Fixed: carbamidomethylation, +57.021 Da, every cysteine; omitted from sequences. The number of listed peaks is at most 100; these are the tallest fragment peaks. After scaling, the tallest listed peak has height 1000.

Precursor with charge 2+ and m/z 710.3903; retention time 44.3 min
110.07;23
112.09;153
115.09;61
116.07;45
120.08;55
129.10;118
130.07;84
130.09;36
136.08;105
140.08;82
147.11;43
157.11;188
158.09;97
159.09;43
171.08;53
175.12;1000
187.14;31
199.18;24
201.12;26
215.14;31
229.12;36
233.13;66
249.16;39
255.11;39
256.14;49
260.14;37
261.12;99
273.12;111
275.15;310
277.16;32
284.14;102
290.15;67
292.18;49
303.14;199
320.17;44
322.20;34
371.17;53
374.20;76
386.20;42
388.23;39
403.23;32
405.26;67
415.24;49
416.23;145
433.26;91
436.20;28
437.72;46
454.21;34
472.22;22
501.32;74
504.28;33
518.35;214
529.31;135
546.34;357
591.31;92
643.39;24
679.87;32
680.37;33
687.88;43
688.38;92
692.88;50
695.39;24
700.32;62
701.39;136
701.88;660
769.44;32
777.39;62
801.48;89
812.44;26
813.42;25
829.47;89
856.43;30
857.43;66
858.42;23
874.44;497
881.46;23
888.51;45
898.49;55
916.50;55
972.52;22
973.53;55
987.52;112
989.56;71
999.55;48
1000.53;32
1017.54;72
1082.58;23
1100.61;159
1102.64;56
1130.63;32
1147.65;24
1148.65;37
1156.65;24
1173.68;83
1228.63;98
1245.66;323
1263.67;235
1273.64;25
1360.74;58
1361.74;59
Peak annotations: 175.12 = y1+ +R, 290.15 = y2+ +D, 403.23 = y3+ +L, 504.28 = y4+ +T, 591.31 = y5+ +S, 777.39 = y6+ +W, 874.44 = y7+ +P, 437.72 = y7++, 987.52 = y8+ +L, 1100.61 = y9+ +L, 1263.67 = y10+ +Y, 320.17 = b2+ +RY, 433.26 = b3+ +L, 546.34 = b4+ +L, 643.39 = b5+ +P, 322.20 = b5++, 829.47 = b6+ +W, 415.24 = b6++, 916.50 = b7+ +S, 1017.54 = b8+ +T, 1130.63 = b9+ +L, 1245.66 = b10+ +D, 157.11 = y1-H2O+, 158.09 = y1-NH3+, 273.12 = y2-NH3+, 386.20 = y3-NH3+, 856.43 = y7-H2O+, 303.14 = b2-NH3+, 416.23 = b3-NH3+, 529.31 = b4-NH3+, 812.44 = b6-NH3+, 898.49 = b7-H2O+, 999.55 = b8-H2O+, 1228.63 = b10-NH3+, 292.18 = a2+, 405.26 = a3+, 518.35 = a4+, 801.48 = a6+, 888.51 = a7+, 989.56 = a8+, 1102.64 = a9+, 701.39 = parent-H2O++, 701.88 = parent-NH3++, 187.14 = internal-TL-CO, 201.12 = internal-LD-CO, 215.14 = internal-TL, 229.12 = internal-LD, 249.16 = internal-YL-CO, 256.14 = internal-PW-CO, 277.16 = internal-YL, 284.14 = internal-PW, 371.17 = internal-PWS, 472.22 = internal-PWST, 112.09 = imm. R-NH3, 136.08 = imm. Y, 159.09 = imm. W
Proposed sequence: RYLLPWSTLDR
How sure: 99%
Theoretical neutral mass: 1418.7670 Da; Precursor mass error: -0.7 ppm; Cleavages seen: 10 of 10; Precursor neutral mass: 1418.766 Da; Residues whose order the peaks leave open: none

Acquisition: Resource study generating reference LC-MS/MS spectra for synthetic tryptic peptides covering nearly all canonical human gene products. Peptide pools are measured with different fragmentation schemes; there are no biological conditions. The sample: run type: standard. MS2 fragmentation method: HCD. These are synthetic peptides, not a digest.